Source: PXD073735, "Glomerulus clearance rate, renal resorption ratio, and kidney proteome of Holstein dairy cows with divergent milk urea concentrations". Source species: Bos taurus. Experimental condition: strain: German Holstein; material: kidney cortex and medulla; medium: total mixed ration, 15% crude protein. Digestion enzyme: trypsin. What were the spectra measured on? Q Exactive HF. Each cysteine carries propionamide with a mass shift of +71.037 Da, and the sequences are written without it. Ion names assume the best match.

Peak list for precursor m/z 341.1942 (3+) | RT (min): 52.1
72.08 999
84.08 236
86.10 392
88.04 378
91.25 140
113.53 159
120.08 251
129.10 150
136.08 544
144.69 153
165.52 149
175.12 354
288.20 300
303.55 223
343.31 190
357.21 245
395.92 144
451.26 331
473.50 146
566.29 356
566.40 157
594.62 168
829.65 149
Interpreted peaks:
- y_1, 175.12
- y_2, 288.20
- y_3, 451.26
- y_4, 566.29
- b_3, 357.21
- immonium V, 72.08
- immonium K-NH3, 84.08
- immonium L/I, 86.10
- immonium D, 88.04
- immonium Y, 136.08
Top hit: KDLVDYLR
P(correct): 99%
Modifications: none
Elemental formula: C46H76N12O14
Theoretical neutral mass: 1020.5604 Da
Cleavages seen: 5 of 7
Protein match: Serine palmitoyltransferase long chain base subunit 3 (SPTLC3, A0ABI0NZP2)
Location: 381-388
Species: Bos taurus
Neutral mass: 1020.561 Da